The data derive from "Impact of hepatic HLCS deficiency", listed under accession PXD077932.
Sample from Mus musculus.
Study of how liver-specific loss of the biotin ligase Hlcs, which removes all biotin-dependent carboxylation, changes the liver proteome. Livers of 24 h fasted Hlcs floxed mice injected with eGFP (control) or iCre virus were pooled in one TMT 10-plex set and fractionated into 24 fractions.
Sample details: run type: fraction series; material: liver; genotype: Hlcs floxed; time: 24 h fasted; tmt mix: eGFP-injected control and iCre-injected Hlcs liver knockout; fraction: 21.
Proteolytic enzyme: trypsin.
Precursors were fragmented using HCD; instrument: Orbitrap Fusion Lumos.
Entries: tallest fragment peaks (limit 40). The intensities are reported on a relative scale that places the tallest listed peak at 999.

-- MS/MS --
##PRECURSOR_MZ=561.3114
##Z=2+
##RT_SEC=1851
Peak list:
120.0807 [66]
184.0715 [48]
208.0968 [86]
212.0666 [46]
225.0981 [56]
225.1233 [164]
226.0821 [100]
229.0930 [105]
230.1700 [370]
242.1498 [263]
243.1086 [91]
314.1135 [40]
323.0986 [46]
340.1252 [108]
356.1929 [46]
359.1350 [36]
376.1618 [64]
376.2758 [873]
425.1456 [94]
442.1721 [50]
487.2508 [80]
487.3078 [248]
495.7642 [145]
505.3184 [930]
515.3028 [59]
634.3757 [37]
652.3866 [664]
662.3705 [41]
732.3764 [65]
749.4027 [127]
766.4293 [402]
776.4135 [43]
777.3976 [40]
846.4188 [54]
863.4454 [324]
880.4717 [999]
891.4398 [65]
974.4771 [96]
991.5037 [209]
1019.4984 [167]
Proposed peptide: IQNNFEK[TMT6plex] (high, 99%)
PTMs: a TMT 6/10/11-plex tag on K7 | Formula: C47[13C]4H81N12[15N]O15 | Calculated mass: 1120.6080 Da | Error: +0.3 ppm | Explained intensity: 81% | Bond coverage: 5 of 6 | Protein match: Glycogen debranching enzyme (Agl, F8VPN4) | Species: Mus musculus | Order not fixed by the main ion series: I1-Q2
Peak identities:
120.08 imm F
225.12 b(2)-NH3
229.09 NN internal
230.17 cleaved tag
242.15 b(2)
243.11 QN internal
356.19 b(3)
376.16 NNF internal
376.28 y(1)
487.31 y(2)-H2O
495.76 y(6)-H2O++
505.32 y(2)
634.38 y(3)-H2O
652.39 y(3)
749.40 y(4)-NH3
766.43 y(4)
863.45 y(5)-NH3
880.47 y(5)
991.50 y(6)-NH3